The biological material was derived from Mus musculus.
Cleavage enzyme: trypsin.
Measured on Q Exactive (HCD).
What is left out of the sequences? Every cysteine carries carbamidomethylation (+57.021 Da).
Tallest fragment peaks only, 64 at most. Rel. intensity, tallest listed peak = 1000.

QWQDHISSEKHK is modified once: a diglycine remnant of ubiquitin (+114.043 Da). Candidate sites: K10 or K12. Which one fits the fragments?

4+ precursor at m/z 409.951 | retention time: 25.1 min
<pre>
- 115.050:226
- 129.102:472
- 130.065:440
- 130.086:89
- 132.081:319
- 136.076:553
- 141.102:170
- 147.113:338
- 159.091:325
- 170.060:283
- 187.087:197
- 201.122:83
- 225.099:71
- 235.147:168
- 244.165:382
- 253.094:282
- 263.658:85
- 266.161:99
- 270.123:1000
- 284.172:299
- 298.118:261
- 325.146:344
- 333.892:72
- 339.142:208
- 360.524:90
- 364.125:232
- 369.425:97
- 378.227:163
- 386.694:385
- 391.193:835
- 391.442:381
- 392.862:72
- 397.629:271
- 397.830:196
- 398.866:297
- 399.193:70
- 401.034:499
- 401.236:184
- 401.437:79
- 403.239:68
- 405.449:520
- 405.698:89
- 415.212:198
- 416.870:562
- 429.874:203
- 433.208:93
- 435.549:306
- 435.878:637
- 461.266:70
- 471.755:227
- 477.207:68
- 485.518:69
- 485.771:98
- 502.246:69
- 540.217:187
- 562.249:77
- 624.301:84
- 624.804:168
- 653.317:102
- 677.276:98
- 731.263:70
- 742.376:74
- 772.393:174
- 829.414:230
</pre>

The site is K10, and the peptide is written QWQDHISSEK(gg)HK. A modification at K10 accounts for y1 at 147.113 and y2 at 284.172, whereas one at K12 does not.

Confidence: 99%
Peaks accounted for:
mz,ion
147.11,y1
284.17,y2
263.66,y3++
742.38,y5
829.41,y6
415.21,y6++
471.76,y7++
360.52,y8+++
398.87,y9+++
129.10,y1-H2O
130.09,y1-NH3
266.16,y2-H2O
653.32,y10-NH3++
298.12,b2-NH3
540.22,b4-H2O
677.28,b5-H2O
339.14,b5-H2O++
405.45,precursor-H2O++++
405.70,precursor-NH3++++
159.09,immonium W